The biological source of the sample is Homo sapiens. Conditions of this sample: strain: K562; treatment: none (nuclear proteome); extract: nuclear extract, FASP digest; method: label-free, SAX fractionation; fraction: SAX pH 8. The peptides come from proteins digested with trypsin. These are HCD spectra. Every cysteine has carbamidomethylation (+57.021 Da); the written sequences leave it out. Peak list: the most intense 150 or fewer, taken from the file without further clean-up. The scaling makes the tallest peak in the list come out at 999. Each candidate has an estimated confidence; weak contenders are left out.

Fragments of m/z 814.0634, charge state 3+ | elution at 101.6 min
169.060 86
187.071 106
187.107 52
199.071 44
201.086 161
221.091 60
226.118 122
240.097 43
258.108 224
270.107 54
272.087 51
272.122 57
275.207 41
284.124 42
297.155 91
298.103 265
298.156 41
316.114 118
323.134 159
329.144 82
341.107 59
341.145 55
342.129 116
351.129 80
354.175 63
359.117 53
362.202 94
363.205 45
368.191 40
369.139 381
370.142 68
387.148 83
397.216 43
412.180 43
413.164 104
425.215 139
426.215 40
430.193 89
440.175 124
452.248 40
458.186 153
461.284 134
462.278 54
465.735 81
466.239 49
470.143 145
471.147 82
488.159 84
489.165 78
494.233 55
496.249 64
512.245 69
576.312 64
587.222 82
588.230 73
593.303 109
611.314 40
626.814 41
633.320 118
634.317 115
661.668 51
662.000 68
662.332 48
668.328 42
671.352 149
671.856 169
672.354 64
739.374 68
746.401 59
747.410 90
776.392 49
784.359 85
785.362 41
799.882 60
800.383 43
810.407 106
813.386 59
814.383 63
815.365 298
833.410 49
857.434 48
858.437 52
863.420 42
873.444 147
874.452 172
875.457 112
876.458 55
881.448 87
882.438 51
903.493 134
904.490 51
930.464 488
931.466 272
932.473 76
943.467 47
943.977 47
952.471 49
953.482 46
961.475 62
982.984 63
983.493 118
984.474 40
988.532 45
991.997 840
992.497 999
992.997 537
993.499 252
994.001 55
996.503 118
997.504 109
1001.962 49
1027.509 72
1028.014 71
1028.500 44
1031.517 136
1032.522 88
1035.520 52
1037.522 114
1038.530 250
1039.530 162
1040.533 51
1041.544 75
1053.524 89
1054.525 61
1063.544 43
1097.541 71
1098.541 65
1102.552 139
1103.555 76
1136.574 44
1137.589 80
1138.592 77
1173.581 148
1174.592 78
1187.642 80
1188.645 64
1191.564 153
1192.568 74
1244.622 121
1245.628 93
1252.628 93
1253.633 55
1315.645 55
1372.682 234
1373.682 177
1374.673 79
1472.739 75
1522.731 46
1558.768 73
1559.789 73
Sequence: EGEAAPGAAGASVGAAAATPGAEDWKK (confident, 99%)
PTMs: none | Chemical formula: C104H162N30O38 | Precursor mass error: +0.7 ppm | Share of listed intensity explained: 53% | Bond coverage: 18 of 26 | Organism: Homo sapiens | Observed mass: 2439.168 Da | Order taken from the database: E1-G2, G7-A11, S12-V13, A22-E23
Explained peaks: 169.060 b_2-H2O | 187.071 b_2 | 187.107 internal SV | 201.086 internal EA | 226.118 internal APG | 240.097 internal GEA-H2O | 258.108 internal GEA | 272.122 internal EAA | 275.207 y_2 | 297.155 internal AAPG | 298.103 b_3-H2O | 298.156 internal AAPG+i | 316.114 b_3 | 329.144 internal GEAA | 354.175 internal PGAAG | 369.139 b_4-H2O | 370.142 b_4-H2O+i | 387.148 b_4 | 425.215 internal PGAAGA | 426.215 internal PGAAGA+i | 430.193 a_5 | 440.175 b_5-H2O | 458.186 b_5 | 461.284 y_3 | 465.735 y_8(2+) | 466.239 y_8(2+)+i | 576.312 y_4 | 776.392 y_6 | 833.410 y_7 | 930.464 y_8 | 931.466 y_8+i | 932.473 y_8+2i | 943.467 y_21(2+) | 943.977 y_21(2+)+i | 982.984 y_22-H2O(2+) | 983.493 y_22-NH3(2+) | 991.997 y_22(2+) | 992.497 y_22(2+)+i | 992.997 y_22(2+)+2i | 993.499 y_22(2+)+3i | 1027.509 y_23(2+) | 1028.014 y_23(2+)+i | 1031.517 y_9 | 1032.522 y_9+i | 1102.552 y_10 | 1103.555 y_10+i | 1173.581 y_11 | 1174.592 y_11+i | 1244.622 y_12 | 1245.628 y_12+i | 1315.645 y_13 | 1372.682 y_14 | 1373.682 y_14+i | 1558.768 y_16